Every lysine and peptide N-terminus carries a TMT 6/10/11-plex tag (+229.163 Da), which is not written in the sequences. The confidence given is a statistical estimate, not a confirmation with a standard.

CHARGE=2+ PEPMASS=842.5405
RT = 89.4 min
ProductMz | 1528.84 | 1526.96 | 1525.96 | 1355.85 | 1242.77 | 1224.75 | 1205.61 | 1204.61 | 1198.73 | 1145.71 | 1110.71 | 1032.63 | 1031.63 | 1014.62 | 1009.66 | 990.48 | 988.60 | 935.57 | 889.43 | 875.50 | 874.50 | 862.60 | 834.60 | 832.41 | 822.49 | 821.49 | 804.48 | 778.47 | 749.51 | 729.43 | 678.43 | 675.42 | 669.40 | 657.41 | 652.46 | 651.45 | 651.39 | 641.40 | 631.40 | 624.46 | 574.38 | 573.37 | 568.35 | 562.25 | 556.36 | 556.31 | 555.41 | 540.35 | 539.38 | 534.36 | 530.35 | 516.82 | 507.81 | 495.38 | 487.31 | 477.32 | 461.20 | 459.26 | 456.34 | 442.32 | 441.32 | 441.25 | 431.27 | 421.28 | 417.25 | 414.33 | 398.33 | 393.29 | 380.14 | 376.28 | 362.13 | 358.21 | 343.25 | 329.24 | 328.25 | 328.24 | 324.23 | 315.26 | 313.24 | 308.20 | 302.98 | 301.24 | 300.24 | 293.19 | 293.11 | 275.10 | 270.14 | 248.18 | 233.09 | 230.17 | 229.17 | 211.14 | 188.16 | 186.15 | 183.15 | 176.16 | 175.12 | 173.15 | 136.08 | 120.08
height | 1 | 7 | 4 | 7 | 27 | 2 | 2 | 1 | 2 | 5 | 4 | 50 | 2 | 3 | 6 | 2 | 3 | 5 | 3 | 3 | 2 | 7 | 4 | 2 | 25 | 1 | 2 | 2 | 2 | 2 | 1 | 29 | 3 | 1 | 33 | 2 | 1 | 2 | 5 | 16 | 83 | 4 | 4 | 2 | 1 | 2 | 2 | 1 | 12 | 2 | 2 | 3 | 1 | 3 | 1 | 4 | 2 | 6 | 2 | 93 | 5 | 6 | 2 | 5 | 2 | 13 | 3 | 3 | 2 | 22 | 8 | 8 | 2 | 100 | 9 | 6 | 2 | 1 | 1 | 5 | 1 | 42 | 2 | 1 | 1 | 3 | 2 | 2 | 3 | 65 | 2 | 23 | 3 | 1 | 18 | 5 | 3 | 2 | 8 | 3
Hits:
* VLPLPIFTPTK	0.99
Chemical formula: C77[13C]8H140N14[15N]2O18; Precursor error: -4.5 ppm; Matched intensity: 82%; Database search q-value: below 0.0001; From protein: Telethonin (TCAP, F6ZRJ3); Location: 64-74; Measured neutral mass: 1683.066 Da; Stretches of unproven order: none
Matched peaks: 120.08 is immonium F | 183.15 is LP-CO internal | 211.14 is LP internal | 230.17 is cleaved tag | 301.24 is a1 | 308.20 is PLP internal | 324.23 is LPL internal | 329.24 is b1 | 358.21 is PIF internal | 376.28 is y1 | 414.33 is a2 | 421.28 is LPLP internal | 442.32 is b2 | 459.26 is PIFT internal | 477.32 is y2 | 507.81 is y7-H2O++ | 516.82 is y7++ | 539.38 is b3 | 556.31 is PIFTP internal | 556.36 is y3-H2O | 568.35 is PLPIF internal | 574.38 is y3 | 624.46 is a4 | 652.46 is b4 | 657.41 is y4-H2O | 669.40 is PLPIFT internal | 675.42 is y4 | 678.43 is y10++ | 749.51 is b5 | 804.48 is y5-H2O | 822.49 is y5 | 834.60 is a6 | 862.60 is b6 | 935.57 is y6 | 1009.66 is b7 | 1014.62 is y7-H2O | 1032.63 is y7 | 1110.71 is b8 | 1145.71 is y8 | 1224.75 is y9-H2O | 1242.77 is y9 | 1355.85 is y10

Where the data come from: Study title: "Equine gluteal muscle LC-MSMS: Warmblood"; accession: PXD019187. Organism: Equus caballus. Sample details: strain: Warmblood; material: gluteus medius muscle; mixed groups: myofibrillar myopathy and control horses in one TMT10 set; extract: RIPA buffer protein extract, tryptic peptides. The peptides come from proteins digested with trypsin. Mass spectrometer: Q Exactive HF.